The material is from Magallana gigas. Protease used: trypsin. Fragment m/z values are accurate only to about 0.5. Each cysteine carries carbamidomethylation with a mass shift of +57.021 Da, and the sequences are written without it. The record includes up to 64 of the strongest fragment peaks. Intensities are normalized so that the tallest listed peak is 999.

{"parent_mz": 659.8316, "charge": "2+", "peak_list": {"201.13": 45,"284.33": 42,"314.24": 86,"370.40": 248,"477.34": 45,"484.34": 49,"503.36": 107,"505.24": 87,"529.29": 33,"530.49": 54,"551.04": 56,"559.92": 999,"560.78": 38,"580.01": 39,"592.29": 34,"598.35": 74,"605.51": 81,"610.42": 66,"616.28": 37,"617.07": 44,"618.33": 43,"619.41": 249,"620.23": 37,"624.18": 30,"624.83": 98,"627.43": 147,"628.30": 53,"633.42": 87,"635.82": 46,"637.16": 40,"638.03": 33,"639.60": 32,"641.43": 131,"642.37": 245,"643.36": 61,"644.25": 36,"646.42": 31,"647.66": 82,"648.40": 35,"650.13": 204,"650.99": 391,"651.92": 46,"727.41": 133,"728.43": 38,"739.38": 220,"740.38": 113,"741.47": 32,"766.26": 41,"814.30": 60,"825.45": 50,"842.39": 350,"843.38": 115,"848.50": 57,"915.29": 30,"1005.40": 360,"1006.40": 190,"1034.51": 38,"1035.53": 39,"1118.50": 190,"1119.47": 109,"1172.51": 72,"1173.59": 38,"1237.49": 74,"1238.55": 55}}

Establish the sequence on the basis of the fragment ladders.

The precursor at m/z 659.8316 with charge 2+ has a neutral mass of 1317.649 Da.

y series, C-terminal residue first, counted from water plus a proton (19.018):
y 484.34: +465.32 = an unread stretch
y 598.35: +114.01 = N
y 727.41: +129.06 = E
y 842.39: +114.98 = D
y 1005.40: +163.01 = Y
y 1118.50: +113.10 = L/I
Delta (MH+ - last y): 200.16 = a gap (could be A + E, or L/I + S, or T + V, in either order)

The b series is read from the N-terminus and starts from a proton (1.007):
b2 201.13: +200.12 = a gap (could be A + E, or L/I + S, or T + V, in either order)
b3 314.24: +113.11 = L/I
b4 477.34: +163.10 = Y
b5 592.29: +114.95 = D
b 1035.53: +443.24 = an unread stretch
b 1172.51: +136.98 = H
End of the b ladder to MH+ - H2O: 128.14 = K/Q

Between the cleavages of b 1035.53 and y 484.34, by the precursor mass: 200.21 = a gap (could be A + E, or L/I + S, or T + V, in either order)

So far the sequence reads <200.12>LYDEN<200.21>H(K/Q), with masses in place of the unread parts. I and L are not distinguished.

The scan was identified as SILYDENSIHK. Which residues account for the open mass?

200.12: SI, 200.116 by calculation
200.21: SI, 200.116 by calculation
Calculated mass 1317.656 Da; observed 1317.649 Da.

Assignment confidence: high, 90%
Interpreted peaks:
559.92 y9^2
650.99 precursor-18^2
1005.40 y8
842.39 y7
1118.50 y9
1006.40 y8 isotope
727.41 y6
843.38 y7 isotope
1119.47 y9 isotope
503.36 y8^2
314.24 b3
598.35 y5
1172.51 b10
825.45 y7-17
484.34 y4
201.13 b2
477.34 b4
1035.53 b9
1173.59 b10 isotope
728.43 y6 isotope
616.28 y10^2
592.29 b5